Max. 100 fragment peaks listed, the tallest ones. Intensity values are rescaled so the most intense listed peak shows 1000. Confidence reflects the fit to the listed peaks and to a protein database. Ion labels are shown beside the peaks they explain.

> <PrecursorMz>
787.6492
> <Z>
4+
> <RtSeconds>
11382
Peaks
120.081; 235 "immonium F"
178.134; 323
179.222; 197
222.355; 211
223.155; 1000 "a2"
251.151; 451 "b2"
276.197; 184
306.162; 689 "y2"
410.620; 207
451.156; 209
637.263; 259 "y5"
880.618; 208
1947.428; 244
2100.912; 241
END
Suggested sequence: HISVAALIEFIHTATLLHDDVVDESDMR, probability 0.60 or other, probability 0.40
Observed mass: 3146.568 Da

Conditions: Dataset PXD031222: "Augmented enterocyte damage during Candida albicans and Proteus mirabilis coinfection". Species in the dataset: Candida albicans and Proteus mirabilis HI4320. Recorded for this sample: strain: HI4320; medium: KBM cell culture medium; treatment: none (unconditioned medium); time: 5 h. Proteolysis: trypsin. Instrument used: Q Exactive HF.